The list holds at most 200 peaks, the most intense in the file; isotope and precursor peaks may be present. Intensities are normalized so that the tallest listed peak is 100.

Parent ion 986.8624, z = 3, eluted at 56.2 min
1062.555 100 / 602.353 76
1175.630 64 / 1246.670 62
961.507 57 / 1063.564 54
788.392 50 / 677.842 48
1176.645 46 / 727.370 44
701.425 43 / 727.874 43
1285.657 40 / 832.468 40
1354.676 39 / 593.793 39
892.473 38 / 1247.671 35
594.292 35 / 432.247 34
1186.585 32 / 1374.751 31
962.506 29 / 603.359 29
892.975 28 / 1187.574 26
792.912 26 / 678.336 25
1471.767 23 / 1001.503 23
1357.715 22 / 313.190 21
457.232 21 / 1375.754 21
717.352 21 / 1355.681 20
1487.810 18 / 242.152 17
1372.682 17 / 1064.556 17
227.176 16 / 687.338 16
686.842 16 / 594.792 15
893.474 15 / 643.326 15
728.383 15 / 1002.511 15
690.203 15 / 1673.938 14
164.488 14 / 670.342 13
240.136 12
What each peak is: 1062.555 = y10+ | 602.353 = y6+ | 1175.630 = y11+ | 1246.670 = y12+ | 961.507 = y9+ | 1063.564 = y10+ iso1 | 788.392 = b7+ | 701.425 = y7+ | 1285.657 = b13+ | 832.468 = y8+ | 1354.676 = b14-H2O+ | 1247.671 = y12+ iso1 | 432.247 = y4+ | 1186.585 = b12+ | 1374.751 = y13+ | 962.506 = y9+ iso1 | 603.359 = y6+ iso1 | 1471.767 = b15+ | 1001.503 = b10+ | 1357.715 = y13-NH3+ | 313.190 = int(LQA) | 457.232 = b4+ | 1375.754 = y13+ iso1 | 717.352 = b6+ | 1355.681 = b14-H2O+ iso1 | 1487.810 = y14+ | 242.152 = int(LQ) | 1372.682 = b14+ | 227.176 = b2+ | 1002.511 = b10+ iso1 | 1673.938 = y16+
Match: LLDDPYAGGVNAVSVLQALTEMVGLDAVK
Probability: 99%
Modified residues: none | Formula: C131H216N32O43S | From protein: Heterodisulfide reductase subunit B (C3Y92_00560, A0A4P6HX43) | Residues: 106-134 | Observed mass: 2957.565 Da | Residues whose order the peaks leave open: P5-Y6, G8-V10, N11-A12, G24-L25, D26-K29

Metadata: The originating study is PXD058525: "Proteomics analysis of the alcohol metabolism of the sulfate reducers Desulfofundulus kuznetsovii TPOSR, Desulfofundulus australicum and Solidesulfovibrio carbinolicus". Sample details: material: cells; genotype: wild type; treatment: electron donor: ethanol; dose: 20 mM; medium: sulfate basal medium with cobalt and vitamin B12; time: mid-exponential phase. Protease used: trypsin. The peptide ions were fragmented by HCD; the mass spectrometer was Orbitrap Exploris 480.